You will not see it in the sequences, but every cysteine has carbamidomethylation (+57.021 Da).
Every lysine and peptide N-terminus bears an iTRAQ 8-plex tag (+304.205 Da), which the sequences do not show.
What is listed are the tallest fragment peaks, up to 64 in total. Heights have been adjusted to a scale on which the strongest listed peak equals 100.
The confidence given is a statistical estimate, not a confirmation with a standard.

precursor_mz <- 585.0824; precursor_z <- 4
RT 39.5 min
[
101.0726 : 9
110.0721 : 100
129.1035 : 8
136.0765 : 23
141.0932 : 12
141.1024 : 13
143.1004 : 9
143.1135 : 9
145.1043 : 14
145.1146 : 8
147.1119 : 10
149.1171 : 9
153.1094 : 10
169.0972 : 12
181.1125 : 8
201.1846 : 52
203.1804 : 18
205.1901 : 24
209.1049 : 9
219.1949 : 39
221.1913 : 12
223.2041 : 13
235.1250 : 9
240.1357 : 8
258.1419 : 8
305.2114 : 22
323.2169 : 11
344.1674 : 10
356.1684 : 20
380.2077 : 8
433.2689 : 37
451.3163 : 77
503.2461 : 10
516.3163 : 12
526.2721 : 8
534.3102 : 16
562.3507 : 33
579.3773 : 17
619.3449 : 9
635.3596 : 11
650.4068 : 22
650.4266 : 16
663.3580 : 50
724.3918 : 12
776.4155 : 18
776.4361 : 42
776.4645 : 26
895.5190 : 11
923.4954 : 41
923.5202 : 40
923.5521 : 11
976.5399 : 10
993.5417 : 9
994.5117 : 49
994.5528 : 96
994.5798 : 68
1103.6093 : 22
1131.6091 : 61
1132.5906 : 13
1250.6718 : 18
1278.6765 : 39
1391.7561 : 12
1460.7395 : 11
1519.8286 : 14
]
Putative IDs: {"QTELFAHFIQPAAQK": "99%"}
Mods: only the fixed ones; Precursor mass error: -4.2 ppm; Explained intensity: 56%; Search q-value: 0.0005; Taxon: Felis catus; Neutral mass: 2336.300 Da
Matched peaks: 451.3163 y1; 579.3773 y2; 650.4068 y3; 433.2689 b1; 534.3102 b2; 663.3580 b3; 776.4361 b4; 923.5202 b5; 994.5528 b6; 1131.6091 b7; 1278.6765 b8; 1391.7561 b9; 1519.8286 b10; 562.3507 y2-NH3; 516.3163 b2-H2O; 976.5399 b6-H2O; 635.3596 a3; 895.5190 a5; 1103.6093 a7; 1250.6718 a8; 141.1024 int(PA-CO); 169.0972 int(PA); 240.1357 int(PAA); 356.1684 int(FAH); 526.2721 int(HFIQ); 110.0721 imm H; 305.2114 cleaved tag

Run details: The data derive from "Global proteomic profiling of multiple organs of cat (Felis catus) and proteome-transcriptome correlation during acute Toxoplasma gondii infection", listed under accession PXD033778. Source species: Felis catus. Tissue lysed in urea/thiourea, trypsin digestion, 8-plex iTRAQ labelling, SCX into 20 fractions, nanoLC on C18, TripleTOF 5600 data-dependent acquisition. Recorded for this sample: time: 7 days post-infection. Protease used: trypsin. The experiment used TripleTOF 5600 as its mass spectrometer.